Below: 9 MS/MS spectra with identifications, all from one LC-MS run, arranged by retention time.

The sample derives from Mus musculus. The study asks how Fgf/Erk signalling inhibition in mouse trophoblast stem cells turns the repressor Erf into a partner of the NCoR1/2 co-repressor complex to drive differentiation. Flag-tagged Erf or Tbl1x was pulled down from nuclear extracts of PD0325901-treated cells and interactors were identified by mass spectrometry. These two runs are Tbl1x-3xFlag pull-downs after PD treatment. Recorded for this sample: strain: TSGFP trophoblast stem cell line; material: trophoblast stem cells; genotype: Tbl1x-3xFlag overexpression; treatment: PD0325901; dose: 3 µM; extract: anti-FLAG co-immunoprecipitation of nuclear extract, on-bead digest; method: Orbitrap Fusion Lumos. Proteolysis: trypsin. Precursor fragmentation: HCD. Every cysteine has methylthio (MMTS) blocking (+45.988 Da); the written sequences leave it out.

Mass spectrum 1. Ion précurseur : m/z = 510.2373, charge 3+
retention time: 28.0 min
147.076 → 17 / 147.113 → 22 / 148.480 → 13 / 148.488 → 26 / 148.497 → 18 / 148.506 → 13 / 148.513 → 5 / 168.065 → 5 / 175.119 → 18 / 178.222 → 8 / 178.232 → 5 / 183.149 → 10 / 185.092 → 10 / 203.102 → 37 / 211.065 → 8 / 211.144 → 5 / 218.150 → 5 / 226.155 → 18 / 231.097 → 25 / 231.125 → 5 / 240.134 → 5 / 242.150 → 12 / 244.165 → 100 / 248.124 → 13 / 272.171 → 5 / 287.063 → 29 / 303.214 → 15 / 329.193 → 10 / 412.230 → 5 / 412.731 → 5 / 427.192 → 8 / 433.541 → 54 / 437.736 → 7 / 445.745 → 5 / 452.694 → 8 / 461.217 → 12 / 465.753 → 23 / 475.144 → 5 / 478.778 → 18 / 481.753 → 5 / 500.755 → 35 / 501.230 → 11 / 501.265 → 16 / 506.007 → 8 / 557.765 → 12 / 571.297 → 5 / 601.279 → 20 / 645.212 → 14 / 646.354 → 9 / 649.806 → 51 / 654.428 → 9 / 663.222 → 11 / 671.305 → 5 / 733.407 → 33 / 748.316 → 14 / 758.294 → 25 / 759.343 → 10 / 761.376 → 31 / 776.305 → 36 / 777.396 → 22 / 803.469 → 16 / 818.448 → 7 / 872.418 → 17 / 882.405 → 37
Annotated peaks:
mz,ion
175.119,y1 +R
759.343,y7
872.418,y8 +L
557.765,y10++ +NQ
601.279,y11++ +S
649.806,y12++ +P
433.541,y12+++
231.097,b2 +TE
203.102,a2
Possible peptides:
1. TEPSNQLDSTHSGR | high
Chemical formula: C60H97N21O26; Precursor error: -0.8 ppm; Bonds covered: 6 of 13; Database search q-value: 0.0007; Stretches of unproven order: T1-E2, N5-Q6, D8-G13

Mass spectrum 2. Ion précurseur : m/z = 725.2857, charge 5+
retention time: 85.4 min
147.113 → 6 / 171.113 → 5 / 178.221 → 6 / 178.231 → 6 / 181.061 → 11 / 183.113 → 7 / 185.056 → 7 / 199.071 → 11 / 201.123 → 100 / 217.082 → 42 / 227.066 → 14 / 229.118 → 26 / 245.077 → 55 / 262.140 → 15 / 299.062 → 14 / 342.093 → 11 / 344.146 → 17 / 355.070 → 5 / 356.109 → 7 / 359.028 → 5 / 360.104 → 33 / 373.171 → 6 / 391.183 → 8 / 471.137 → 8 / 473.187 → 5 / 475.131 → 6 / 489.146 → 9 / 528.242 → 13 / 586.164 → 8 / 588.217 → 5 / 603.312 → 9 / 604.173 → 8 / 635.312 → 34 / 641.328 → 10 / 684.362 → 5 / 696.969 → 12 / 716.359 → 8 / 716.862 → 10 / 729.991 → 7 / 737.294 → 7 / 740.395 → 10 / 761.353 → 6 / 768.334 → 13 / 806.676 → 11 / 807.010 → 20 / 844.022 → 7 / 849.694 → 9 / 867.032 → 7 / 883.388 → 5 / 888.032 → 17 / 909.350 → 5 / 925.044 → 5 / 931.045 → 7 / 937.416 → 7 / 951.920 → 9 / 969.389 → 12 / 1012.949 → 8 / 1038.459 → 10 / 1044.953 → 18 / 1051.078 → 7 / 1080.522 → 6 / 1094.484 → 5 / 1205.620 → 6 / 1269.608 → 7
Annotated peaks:
mz,ion
147.113,y1 +K
262.140,y2 +D
391.183,y3 +E
528.242,y4 +H
641.328,y5 +L
740.395,y6 +V
1269.608,y11
635.312,y11++
761.353,y13++ +DH
883.388,y15++ +ED
951.920,y16++ +H
1044.953,y18++ +GE
696.969,y18+++
1094.484,y19++ +V
729.991,y19+++
768.334,y20+++ +D
806.676,y21+++ +D
849.694,y22+++ +E
888.032,y23+++ +D
931.045,y24+++ +E
969.389,y25+++ +D
229.118,b2 +DL
344.146,b3 +D
473.187,b4 +E
588.217,b5 +D
373.171,y3-H2O
1205.620,y11-CH4SO
603.312,y11-CH4SO++
1012.949,y18-CH4SO++
201.123,a2
217.082,DE-CO internal
227.066,DE-H2O internal
245.077,DE internal
342.093,DED-H2O internal
360.104,DED internal
475.131,DEDD internal
489.146,DEDE internal
807.010,y21+++ M+1
Possible peptides:
1. DLDEDEDEDEDDVGEHEDDHPGM(+15.99)EVVLHEDK | very high
Chemical formula: C145H212N38O69S; Precursor error: -1.3 ppm; Bonds covered: 22 of 30; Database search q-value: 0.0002; Stretches of unproven order: D1-L2, G14-E15, E17-D18, D19-H20, P21-V25

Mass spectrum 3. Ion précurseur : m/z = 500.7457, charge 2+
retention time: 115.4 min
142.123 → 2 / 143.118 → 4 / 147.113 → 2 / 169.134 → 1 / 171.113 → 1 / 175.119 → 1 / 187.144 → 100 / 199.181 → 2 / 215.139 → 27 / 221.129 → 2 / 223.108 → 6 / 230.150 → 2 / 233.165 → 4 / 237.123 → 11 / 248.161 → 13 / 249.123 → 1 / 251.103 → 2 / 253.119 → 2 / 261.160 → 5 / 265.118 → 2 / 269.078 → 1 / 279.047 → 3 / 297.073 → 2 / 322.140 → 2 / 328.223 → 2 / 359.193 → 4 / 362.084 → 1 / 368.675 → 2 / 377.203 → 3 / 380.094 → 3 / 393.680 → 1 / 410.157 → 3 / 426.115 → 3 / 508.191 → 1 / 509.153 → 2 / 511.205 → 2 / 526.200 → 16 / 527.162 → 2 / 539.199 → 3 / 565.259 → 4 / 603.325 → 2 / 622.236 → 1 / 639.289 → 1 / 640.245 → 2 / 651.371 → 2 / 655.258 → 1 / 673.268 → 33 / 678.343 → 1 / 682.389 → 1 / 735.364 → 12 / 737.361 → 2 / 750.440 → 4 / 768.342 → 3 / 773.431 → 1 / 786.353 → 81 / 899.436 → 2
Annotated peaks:
mz,ion
147.113,y1 +K
248.161,y2 +T
377.203,y3 +E
526.200,y4 +C
673.268,y5 +F
786.353,y6 +I
393.680,y6++
899.436,y7 +I
215.139,b2 +TI
328.223,b3 +I
230.150,y2-H2O
359.193,y3-H2O
508.191,y4-H2O
655.258,y5-H2O
768.342,y6-H2O
187.144,a2
233.165,IF-CO internal
261.160,IF internal
269.078,FC-CO internal
279.047,CE internal
297.073,FC internal
362.084,CET-H2O internal
380.094,CET internal
410.157,IFC internal
426.115,FCE internal
527.162,FCET internal
539.199,IFCE internal
Possible peptides:
1. TIIFCETK | very high
Chemical formula: C44H73N9O13S2; Precursor error: -0.1 ppm; Bonds covered: 7 of 7; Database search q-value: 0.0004; Stretches of unproven order: none

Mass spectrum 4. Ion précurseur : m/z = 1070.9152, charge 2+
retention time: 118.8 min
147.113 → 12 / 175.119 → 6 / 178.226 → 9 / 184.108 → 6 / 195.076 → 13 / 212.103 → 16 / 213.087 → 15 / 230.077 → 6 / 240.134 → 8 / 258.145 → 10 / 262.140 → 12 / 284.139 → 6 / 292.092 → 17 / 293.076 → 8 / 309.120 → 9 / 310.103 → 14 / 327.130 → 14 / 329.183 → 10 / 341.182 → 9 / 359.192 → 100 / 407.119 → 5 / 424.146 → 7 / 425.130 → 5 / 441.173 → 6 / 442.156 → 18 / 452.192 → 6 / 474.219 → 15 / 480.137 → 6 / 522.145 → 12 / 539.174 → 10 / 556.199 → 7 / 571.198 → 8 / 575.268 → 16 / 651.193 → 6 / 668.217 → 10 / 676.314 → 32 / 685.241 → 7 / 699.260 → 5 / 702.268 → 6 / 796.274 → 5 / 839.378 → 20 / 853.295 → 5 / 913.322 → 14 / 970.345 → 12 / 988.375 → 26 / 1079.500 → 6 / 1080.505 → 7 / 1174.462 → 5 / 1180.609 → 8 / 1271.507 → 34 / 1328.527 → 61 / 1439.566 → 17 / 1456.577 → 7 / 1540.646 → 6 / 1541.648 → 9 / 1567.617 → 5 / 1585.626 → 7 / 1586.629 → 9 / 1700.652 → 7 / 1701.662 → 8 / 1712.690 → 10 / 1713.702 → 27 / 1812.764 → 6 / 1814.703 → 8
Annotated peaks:
mz,ion
147.113,y1 +K
262.140,y2 +D
359.192,y3 +P
474.219,y4 +D
575.268,y5 +T
676.314,y6 +T
839.378,y7 +Y
988.375,y8 +C
1174.462,y9 +W
1271.507,y10 +P
1328.527,y11 +G
1456.577,y12 +Q
1585.626,y13 +E
1700.652,y14 +D
1814.703,y15 +N
212.103,b2 +NP
327.130,b3 +D
441.173,b4 +N
556.199,b5 +D
685.241,b6 +E
341.182,y3-H2O
1439.566,y12-NH3
1567.617,y13-H2O
195.076,b2-NH3
309.120,b3-H2O
310.103,b3-NH3
424.146,b4-NH3
539.174,b5-NH3
668.217,b6-NH3
796.274,b7-NH3
853.295,b8-NH3
184.108,a2
213.087,PD internal
230.077,DN internal
284.139,PW internal
442.156,PDND internal
571.198,PDNDE internal
699.260,PDNDEQ internal
1586.629,y13 M+1
1701.662,y14 M+1
Possible peptides:
1. NPDNDEQGPWCYTTDPDK | very high
Chemical formula: C89H125N23O35S2; Precursor error: +0.4 ppm; Bonds covered: 16 of 17; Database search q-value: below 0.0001; Stretches of unproven order: N1-P2

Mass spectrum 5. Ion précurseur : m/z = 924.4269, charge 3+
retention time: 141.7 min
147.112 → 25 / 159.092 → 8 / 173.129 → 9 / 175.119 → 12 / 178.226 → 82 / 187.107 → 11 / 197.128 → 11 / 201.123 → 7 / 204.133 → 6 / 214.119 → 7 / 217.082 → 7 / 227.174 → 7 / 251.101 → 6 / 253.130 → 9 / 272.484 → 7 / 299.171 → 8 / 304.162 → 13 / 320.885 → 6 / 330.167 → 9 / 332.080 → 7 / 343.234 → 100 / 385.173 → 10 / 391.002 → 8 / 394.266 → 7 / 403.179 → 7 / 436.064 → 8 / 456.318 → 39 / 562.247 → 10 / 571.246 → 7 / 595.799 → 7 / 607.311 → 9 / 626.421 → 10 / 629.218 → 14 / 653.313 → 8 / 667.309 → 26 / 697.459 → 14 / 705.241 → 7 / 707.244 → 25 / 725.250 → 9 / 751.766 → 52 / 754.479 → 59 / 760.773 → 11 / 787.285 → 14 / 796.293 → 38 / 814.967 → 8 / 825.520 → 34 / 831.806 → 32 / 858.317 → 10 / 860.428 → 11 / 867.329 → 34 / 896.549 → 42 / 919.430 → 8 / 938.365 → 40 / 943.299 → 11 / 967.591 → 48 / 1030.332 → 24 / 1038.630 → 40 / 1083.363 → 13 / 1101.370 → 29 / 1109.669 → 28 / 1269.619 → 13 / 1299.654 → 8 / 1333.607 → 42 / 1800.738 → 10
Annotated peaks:
mz,ion
147.112,y1 +K
343.234,y3 +PV
456.318,y4 +L
626.421,y6 +AV
697.459,y7 +A
754.479,y8 +G
825.520,y9 +A
896.549,y10 +A
967.591,y11 +A
1038.630,y12 +A
1109.669,y13 +A
943.299,b12
1030.332,b13 +S
1101.370,b14 +A
1333.607,y33-H2O++
1083.363,b14-H2O
197.128,PV internal
214.119,AAA internal
251.101,SY internal
299.171,GAAV internal
Possible peptides:
1. SGGGGCGGGGSYSASSSSAAAAAAAAGAAVLPVK | high
Chemical formula: C112H183N35O43S2; Precursor error: -2.2 ppm; Bonds covered: 14 of 33; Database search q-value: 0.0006; Stretches of unproven order: S1-Y12, S15-A21, A29-V30, P32-V33

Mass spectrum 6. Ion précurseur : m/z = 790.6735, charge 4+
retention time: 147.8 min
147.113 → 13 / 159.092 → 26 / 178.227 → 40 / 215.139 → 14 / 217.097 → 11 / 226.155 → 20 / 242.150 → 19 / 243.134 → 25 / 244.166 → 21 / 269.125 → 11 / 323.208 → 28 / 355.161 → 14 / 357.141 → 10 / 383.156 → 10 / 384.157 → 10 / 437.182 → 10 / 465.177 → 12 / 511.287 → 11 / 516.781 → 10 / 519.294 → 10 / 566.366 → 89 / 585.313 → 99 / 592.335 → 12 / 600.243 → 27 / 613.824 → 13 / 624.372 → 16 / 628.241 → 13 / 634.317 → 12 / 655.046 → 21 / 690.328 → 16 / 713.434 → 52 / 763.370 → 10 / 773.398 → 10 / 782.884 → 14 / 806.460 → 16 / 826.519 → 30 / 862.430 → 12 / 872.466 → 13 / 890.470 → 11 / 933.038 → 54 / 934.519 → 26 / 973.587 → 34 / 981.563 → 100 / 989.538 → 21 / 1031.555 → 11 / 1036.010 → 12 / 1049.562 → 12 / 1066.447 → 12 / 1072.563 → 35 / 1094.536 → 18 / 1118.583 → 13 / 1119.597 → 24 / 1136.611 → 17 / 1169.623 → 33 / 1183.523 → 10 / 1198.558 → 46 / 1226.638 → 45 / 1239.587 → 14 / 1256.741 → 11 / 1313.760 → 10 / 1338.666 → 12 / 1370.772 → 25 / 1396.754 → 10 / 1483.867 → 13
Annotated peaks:
mz,ion
147.113,y1 +K
244.166,y2 +P
566.366,y5 +PPK
713.434,y6 +F
826.519,y7 +I
973.587,y8 +F
1256.741,y11 +PSV
1313.760,y12 +G
1370.772,y13 +G
1483.867,y14 +L
933.038,y18++
981.563,y19++ +P
624.372,b6
1049.562,b11
1198.558,b12 +C
226.155,y2-H2O
1031.555,b11-H2O
1036.010,b22-NH3++
269.125,PGN internal
323.208,PKP internal
511.287,PKPST internal
Possible peptides:
1. IPKPSTPPGSSCPPGNILGGPSVFIFPPKPK | high
Chemical formula: C147H231N35O38S2; Precursor error: -0.4 ppm; Bonds covered: 14 of 30; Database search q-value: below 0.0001; Stretches of unproven order: I1-T6, P7-S11, P14-I17, P21-V23, P27-K29

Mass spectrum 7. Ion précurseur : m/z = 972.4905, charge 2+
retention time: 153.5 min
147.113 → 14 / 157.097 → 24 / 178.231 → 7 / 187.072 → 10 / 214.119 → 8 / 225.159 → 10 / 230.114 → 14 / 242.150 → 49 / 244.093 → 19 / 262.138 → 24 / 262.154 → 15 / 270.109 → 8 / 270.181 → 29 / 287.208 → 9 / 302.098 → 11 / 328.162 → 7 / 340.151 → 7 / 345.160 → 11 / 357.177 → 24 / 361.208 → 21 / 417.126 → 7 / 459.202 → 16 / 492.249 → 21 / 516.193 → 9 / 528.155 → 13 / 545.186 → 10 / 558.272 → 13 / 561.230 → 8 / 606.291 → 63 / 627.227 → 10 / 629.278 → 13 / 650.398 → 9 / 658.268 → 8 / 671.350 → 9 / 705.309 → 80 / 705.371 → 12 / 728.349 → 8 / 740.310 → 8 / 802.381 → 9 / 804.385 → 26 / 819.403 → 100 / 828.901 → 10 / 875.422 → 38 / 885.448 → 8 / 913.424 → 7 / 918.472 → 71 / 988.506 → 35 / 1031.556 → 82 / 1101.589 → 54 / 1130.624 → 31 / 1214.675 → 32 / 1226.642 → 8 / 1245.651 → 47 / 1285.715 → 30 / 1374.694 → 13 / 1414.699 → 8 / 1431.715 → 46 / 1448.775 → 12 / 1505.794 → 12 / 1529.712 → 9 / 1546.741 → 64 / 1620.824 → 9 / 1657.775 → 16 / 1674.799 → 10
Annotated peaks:
mz,ion
147.113,y1 +K
262.138,y2 +D
361.208,y3 +V
492.249,y4 +M
606.291,y5 +N
819.403,y7 +NV
918.472,y8 +V
1031.556,y9 +L
1130.624,y10 +V
1245.651,y11 +D
1374.694,y12 +E
1431.715,y13 +G
1546.741,y14 +D
1674.799,y15 +Q
157.097,b2 +GV
270.181,b3 +L
913.424,b9
802.381,y7-NH3
1414.699,y13-NH3
1529.712,y14-NH3
1657.775,y15-NH3
828.901,y15-H2O++
885.448,y16-H2O++
187.072,GE internal
214.119,VN internal
242.150,LQ internal
244.093,QD internal
302.098,DGE internal
328.162,NVN internal
345.160,VNM internal
357.177,LQD internal
417.126,DGED internal
459.202,NVNM internal
Possible peptides:
1. GVLQDGEDVLVNVNMVDK | very high
Chemical formula: C82H138N22O30S; Precursor error: -0.3 ppm; Bonds covered: 15 of 17; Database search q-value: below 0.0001; Stretches of unproven order: G1-V2, N12-V13

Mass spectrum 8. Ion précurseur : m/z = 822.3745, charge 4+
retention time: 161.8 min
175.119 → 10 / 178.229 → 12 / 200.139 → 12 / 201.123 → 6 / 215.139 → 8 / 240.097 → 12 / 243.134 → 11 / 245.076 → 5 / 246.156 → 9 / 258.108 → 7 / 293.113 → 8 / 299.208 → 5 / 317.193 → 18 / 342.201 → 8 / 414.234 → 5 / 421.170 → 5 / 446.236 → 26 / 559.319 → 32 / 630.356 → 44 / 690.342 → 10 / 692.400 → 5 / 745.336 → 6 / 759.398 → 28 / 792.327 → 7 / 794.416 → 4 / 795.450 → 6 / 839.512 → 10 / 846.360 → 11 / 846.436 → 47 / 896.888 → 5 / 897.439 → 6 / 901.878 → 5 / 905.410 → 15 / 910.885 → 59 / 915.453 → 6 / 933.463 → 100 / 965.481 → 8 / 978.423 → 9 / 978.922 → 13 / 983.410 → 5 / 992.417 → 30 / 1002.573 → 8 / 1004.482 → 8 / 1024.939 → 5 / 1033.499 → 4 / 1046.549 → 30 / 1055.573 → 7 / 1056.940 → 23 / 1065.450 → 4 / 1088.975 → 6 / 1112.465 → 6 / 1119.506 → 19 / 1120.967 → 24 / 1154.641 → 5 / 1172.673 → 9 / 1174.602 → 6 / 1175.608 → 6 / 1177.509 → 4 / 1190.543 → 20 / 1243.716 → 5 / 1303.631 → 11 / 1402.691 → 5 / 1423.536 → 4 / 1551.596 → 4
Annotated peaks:
mz,ion
175.119,y1 +R
246.156,y2 +A
317.193,y3 +A
446.236,y4 +E
559.319,y5 +L
630.356,y6 +A
759.398,y7 +E
846.436,y8 +S
933.463,y9 +S
1046.549,y10 +L
1174.602,y11 +Q
1119.506,y20++
200.139,b2 +AK
299.208,b3 +V
414.234,b4 +D
690.342,b6 +EF
745.336,b13++
846.360,b15++ +SD
910.885,b16++ +E
992.417,b17++ +Y
1056.940,b18++ +E
1120.967,b19++ +Q
1177.509,b20++ +L
915.453,y9-H2O
901.878,b16-H2O++
983.410,b17-H2O++
201.123,LS internal
215.139,LE-CO internal
240.097,EQ-H2O internal
243.134,LE internal
245.076,DE internal
258.108,EQ internal
293.113,EY internal
421.170,YEQ internal
1175.608,y11 M+1
Possible peptides:
1. AKVDEFPLCGHM(+15.99)VSDEYEQLSSEALEAAR | very high
Chemical formula: C139H216N36O50S3; Precursor error: +1.8 ppm; Bonds covered: 20 of 28; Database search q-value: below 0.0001; Stretches of unproven order: A1-K2, E5-F6, P7-C9, G10-V13, S14-D15

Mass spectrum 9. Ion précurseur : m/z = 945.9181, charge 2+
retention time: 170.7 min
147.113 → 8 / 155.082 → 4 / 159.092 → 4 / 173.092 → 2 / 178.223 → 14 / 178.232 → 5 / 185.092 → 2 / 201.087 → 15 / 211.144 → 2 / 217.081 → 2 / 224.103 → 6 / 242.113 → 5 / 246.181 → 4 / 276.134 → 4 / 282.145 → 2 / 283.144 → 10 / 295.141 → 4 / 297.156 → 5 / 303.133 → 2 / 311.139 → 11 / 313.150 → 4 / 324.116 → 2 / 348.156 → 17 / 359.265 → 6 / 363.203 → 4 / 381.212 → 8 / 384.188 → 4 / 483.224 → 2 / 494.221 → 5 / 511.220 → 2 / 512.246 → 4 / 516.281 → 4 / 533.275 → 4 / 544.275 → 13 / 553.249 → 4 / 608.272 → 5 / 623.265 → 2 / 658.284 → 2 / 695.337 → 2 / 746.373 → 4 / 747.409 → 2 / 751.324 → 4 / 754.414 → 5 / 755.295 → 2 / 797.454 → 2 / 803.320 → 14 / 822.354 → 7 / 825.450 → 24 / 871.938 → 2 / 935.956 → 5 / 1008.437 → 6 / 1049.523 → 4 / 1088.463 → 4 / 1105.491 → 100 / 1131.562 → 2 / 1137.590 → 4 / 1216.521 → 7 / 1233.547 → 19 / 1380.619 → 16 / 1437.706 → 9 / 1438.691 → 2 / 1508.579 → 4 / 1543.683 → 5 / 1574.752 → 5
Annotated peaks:
mz,ion
324.116,y2 +CR
494.221,y4 +AV
623.265,y5 +E
751.324,y6 +Q
822.354,y7 +A
1008.437,y8 +W
1105.491,y9 +P
553.249,y9++
1233.547,y10 +Q
1380.619,y11 +F
1543.683,y12 +Y
201.087,b2 +AE
348.156,b3 +F
511.220,b4 +Y
658.284,b5 +F
1088.463,y9-NH3
1216.521,y10-NH3
608.272,y10-H2O++
173.092,a2
483.224,a4
276.134,FQ internal
283.144,FY-CO internal
311.139,FY internal
159.092,immonium W
Possible peptides:
1. AEFYFQPWAQEAVCR | very high
Chemical formula: C87H119N21O23S2; Precursor error: -0.7 ppm; Bonds covered: 11 of 14; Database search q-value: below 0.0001; Stretches of unproven order: A1-E2, A12-V13, C14-R15